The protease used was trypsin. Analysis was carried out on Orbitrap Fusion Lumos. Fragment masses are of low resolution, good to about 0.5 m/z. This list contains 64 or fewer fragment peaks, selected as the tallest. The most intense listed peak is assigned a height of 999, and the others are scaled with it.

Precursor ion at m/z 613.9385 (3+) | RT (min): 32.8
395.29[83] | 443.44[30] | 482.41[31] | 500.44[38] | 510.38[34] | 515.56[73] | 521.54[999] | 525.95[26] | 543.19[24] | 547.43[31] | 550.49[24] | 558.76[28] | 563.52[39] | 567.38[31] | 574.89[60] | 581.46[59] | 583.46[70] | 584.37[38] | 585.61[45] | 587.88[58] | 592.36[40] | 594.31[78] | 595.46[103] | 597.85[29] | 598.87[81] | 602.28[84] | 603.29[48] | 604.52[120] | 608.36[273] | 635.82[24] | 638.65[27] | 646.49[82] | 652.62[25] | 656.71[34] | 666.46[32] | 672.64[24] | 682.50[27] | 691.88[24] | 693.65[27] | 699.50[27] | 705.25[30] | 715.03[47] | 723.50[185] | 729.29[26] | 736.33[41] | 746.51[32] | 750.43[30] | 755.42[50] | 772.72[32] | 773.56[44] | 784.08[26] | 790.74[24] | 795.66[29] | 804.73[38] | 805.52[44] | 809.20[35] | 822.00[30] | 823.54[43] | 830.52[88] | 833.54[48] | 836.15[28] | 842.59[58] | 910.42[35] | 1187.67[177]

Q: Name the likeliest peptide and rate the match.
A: {"YDNRSGGYSSSRDYGR": 0.99}

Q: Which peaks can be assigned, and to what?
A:
ion	m/z
y3	395.29
y4	510.38
y14³⁺	521.54
y12²⁺	646.49
b13²⁺	723.50
b7	750.43

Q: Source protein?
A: RNA-binding protein 3 (LOC110081131, A0A6J0TXJ0), residues 116 to 131.

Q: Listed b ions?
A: b7 and b13.